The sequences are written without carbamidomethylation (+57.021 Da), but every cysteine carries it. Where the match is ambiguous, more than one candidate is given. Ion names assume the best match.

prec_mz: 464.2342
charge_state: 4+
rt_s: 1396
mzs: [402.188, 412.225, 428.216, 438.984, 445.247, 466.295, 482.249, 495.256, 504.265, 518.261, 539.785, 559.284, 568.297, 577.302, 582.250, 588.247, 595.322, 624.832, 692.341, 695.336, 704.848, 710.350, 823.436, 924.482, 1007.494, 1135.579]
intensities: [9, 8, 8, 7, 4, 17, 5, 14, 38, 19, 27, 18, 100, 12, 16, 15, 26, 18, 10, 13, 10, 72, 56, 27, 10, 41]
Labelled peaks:
  412.225 y6++
  428.216 b4
  504.265 y8-H2O++
  539.785 y9-H2O++
  568.297 y10-H2O++
  577.302 y10++
  588.247 b5
  595.322 y4
  624.832 y11-H2O++
  692.341 y5-H2O
  704.848 y12-H2O++
  710.350 y5
  823.436 y6
  924.482 y7
  1135.579 y10-H2O
Sequence: GELQCIGATTLDEYRK
How sure: toss-up, 45%
Lower-ranked matches: GELQCIGATTIDEYRK (toss-up, 45%)
Leucine and isoleucine cannot be told apart here.
Measured neutral mass: 1852.908 Da

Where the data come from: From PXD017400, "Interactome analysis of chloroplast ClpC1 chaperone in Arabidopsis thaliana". The sample was prepared from Arabidopsis thaliana. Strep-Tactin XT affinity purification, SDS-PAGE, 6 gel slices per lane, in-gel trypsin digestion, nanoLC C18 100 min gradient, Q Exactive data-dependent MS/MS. Sample conditions: material: rosette leaf, StrepTactin affinity eluate. The enzyme used for digestion was trypsin. The spectra were recorded on Q Exactive.